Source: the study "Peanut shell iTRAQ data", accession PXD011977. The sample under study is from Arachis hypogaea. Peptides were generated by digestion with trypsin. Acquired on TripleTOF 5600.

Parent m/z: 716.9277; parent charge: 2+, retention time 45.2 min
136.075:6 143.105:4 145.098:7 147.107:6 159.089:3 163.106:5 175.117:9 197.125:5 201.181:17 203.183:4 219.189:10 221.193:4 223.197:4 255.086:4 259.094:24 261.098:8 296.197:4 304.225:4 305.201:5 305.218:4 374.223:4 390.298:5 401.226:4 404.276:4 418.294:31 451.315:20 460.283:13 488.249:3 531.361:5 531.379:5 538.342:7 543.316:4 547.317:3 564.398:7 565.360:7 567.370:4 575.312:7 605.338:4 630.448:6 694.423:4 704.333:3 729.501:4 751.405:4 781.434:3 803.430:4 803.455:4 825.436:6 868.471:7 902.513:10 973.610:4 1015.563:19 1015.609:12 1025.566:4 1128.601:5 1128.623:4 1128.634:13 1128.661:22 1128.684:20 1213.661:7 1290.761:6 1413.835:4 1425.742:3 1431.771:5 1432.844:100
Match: (+304.21)-LLVVEDLTAR, probability 99%
Chemical formula: C57[13C]7H113N16[15N]O19; Theoretical neutral mass: 1431.8604 Da; Error: -13.6 ppm; Intensity explained: 18%; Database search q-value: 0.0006; From protein: UPF0235 protein (Ahy_B09g099417, A0A444XTN0); Location: 211-220; Precursor neutral mass: 1431.841 Da
Peaks accounted for: 175.12 y1, 390.30 a1, 418.29 b1, 460.28 y4, 531.38 b2, 575.31 y5, 630.45 b3, 729.50 b4, 803.43 y7, 1015.56 y9